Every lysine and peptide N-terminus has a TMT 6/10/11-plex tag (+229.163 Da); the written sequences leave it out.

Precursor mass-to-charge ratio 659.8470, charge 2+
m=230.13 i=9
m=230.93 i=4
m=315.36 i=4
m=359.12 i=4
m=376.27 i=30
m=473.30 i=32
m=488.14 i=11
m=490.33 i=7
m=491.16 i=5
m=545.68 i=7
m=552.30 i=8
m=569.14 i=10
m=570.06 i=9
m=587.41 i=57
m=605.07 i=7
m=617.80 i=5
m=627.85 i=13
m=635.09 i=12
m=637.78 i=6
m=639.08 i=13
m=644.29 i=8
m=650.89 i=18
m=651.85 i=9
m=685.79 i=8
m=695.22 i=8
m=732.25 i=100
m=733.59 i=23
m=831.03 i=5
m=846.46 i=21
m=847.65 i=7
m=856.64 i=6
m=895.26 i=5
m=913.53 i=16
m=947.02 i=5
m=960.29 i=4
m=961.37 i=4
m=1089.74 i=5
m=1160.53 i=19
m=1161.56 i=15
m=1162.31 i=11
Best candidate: EEEDNPK (confidence 95%)
Modified residues: only the fixed ones; Formula: C50[13C]8H93N11[15N]2O21; Calculated mass: 1317.6818 Da; Precursor error: -1.8 ppm; Intensity explained: 54%; Bonds covered: 5 of 6; Protein: Cleavage and polyadenylation specificity factor subunit 1 (CPSF1, Q10570); Protein positions: 545-551; Species: Homo sapiens
Explained peaks: {"b1": 359.12, "y1": 376.27, "y2": 473.30, "b2": 488.14, "y3-18": 569.14, "y3": 587.41, "parent-18^2": 650.89, "b4": 732.25, "b5": 846.46, "b5 iso1": 847.65, "y6": 960.29}

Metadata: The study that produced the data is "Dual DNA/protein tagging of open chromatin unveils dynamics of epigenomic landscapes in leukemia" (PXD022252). Derived from Homo sapiens. Sample conditions: material: nuclear lysate; extract: streptavidin enrichment of biotin-tagged chromatin proteins. Digestion was done with trypsin. Fragmentation by CID; spectra measured on LTQ Orbitrap. Low-resolution MS/MS; allow 0.5 m/z on fragment masses.